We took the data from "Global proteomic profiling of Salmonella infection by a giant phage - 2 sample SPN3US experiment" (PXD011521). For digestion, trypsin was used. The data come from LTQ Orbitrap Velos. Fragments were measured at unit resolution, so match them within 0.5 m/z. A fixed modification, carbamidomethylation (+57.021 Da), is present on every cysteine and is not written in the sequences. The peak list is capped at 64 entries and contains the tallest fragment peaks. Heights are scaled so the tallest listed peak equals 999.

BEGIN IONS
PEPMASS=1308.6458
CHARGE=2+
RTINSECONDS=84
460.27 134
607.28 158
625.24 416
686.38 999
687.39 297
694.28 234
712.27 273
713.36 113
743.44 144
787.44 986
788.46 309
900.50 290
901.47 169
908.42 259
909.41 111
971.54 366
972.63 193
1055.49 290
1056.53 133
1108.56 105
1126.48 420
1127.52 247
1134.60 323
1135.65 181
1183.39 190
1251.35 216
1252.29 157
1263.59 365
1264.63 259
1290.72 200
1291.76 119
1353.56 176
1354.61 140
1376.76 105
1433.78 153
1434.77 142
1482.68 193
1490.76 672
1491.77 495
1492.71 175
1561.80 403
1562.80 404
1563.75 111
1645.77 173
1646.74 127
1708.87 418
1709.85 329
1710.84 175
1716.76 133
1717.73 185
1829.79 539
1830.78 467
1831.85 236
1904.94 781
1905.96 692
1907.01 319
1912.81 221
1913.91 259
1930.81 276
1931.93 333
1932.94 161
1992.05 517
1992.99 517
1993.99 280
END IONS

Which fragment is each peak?
y4+ = 460.27 | b6-H2O+ = 607.28 | b6+ = 625.24 | y6+ = 686.38 | y6+ isotope = 687.39 | b7-H2O+ = 694.28 | b7+ = 712.27 | b7+ isotope = 713.36 | y7+ = 787.44 | y7+ isotope = 788.46 | y8+ = 900.50 | y8+ isotope = 901.47 | b9+ = 908.42 | b9+ isotope = 909.41 | y9+ = 971.54 | y9+ isotope = 972.63 | b10+ = 1055.49 | b10+ isotope = 1056.53 | b11-H2O+ = 1108.56 | b11+ = 1126.48 | b11+ isotope = 1127.52 | y10+ = 1134.60 | y10+ isotope = 1135.65 | b12+ = 1183.39 | y24++ = 1251.35 | y11+ = 1263.59 | y11+ isotope = 1264.63 | b14+ = 1353.56 | b14+ isotope = 1354.61 | y12+ = 1376.76 | y13+ = 1433.78 | y13+ isotope = 1434.77 | b15+ = 1482.68 | y14+ = 1490.76 | y14+ isotope = 1491.77 | y15+ = 1561.80 | y15+ isotope = 1562.80 | b16+ = 1645.77 | b16+ isotope = 1646.74 | y16+ = 1708.87 | y16+ isotope = 1709.85 | b17+ = 1716.76 | b18+ = 1829.79 | b18+ isotope = 1830.78 | y18+ = 1904.94 | y18+ isotope = 1905.96 | b19-H2O+ = 1912.81 | b19-H2O+ isotope = 1913.91 | b19+ = 1930.81 | b19+ isotope = 1931.93 | y19+ = 1992.05 | y19+ isotope = 1992.99

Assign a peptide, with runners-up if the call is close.
DHDTGVSPVFAGGIEYAITPEIATR
How sure: very high

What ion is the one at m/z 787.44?
The identity of the m/z 787.44 peak is y7+: the last 7 residues (TPEIATR), charge 1+.

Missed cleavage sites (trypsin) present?
No missed cleavages.

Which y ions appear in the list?
y4, y6, y7, y8, y9, y10, y11, y12, y13, y14, y15, y16, y18, y19 and y24.